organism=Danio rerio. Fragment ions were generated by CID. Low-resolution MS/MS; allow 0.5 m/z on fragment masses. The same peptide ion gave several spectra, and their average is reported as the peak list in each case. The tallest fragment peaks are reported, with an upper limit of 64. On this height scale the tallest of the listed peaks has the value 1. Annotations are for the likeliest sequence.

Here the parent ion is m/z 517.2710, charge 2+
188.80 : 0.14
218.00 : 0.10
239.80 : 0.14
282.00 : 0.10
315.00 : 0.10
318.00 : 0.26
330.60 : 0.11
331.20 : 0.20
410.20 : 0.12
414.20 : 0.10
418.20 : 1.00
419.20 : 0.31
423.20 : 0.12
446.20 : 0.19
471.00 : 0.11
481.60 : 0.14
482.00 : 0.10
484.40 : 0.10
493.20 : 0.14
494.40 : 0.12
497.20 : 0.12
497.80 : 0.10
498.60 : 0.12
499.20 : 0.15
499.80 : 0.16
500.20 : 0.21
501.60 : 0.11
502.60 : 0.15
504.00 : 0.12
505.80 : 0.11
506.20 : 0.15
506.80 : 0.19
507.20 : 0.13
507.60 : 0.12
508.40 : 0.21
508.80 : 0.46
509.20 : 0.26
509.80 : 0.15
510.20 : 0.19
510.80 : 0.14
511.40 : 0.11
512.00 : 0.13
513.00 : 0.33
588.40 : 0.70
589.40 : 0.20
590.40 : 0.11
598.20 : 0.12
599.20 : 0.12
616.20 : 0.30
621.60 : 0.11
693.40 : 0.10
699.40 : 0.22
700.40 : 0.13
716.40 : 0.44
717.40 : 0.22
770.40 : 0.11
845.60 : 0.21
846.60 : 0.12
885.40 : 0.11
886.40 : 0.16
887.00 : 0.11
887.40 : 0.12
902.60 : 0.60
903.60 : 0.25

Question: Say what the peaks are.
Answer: y2 = 218.00; y3 = 331.20; y4 = 418.20; y6 = 588.40; y7 = 716.40; y8 = 845.60; y9 = 902.60; b3 = 318.00; b4 = 446.20; b6 = 616.20; b6-H2O = 598.20; b5-H2O or y5-H2O = 499.20; b5-NH3 or y5-NH3 = 500.20; parent-H2O++ = 508.40; y4 iso1 = 419.20; y6 iso1 = 589.40; y7 iso1 = 717.40; y8 iso1 = 846.60; y9 iso1 = 903.60

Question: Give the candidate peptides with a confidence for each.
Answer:
- MGEQAVSLAK, 0.99